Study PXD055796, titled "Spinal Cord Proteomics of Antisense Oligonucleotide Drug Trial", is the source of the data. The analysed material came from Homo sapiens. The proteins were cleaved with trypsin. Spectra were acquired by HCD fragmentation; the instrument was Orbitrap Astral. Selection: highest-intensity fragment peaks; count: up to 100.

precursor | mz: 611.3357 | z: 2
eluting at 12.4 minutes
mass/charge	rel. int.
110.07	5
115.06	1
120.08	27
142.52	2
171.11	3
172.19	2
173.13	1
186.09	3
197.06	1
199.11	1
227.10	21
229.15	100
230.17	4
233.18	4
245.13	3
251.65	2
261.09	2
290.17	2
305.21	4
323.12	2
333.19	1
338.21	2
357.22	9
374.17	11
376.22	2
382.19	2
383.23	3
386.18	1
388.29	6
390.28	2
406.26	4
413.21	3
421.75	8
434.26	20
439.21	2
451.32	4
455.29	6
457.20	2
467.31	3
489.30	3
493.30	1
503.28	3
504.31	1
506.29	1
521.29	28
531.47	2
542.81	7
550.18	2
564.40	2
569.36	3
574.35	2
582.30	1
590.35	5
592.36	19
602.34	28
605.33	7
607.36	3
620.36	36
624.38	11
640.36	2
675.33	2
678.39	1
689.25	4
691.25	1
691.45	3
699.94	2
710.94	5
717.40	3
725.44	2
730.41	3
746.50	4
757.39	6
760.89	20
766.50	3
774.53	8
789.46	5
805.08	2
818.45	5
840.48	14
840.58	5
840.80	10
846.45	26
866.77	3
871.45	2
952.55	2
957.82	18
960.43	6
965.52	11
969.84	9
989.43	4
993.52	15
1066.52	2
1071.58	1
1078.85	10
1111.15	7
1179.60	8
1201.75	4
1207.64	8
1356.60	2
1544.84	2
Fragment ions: imm F = 120.08 | internal PE-CO = 199.11 | internal PE = 227.10 | y2+ = 229.15 | internal FP = 245.13 | whole tag = 305.21 | internal PEF = 374.17 | y3+ = 376.22 | a1+ = 406.26 | b1+ = 434.26 | b2-H2O+ = 503.28 | b2+ = 521.29 | a3+ = 592.36 | b3+ = 620.36 | b4+ = 717.40 | a5+ = 818.45 | b5+ = 846.45 | a6+ = 965.52 | b6+ = 993.52
Possible identities:
1. (tmtpro)-ESVPEFPL, probability 98%
Elemental formula: C51[13C]7H89N9[15N]2O17
Share of listed intensity explained: 48%
Backbone bonds with an ion: 6 of 7
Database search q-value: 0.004
Neutral mass: 1220.657 Da
Specificity: one end was not made by the enzyme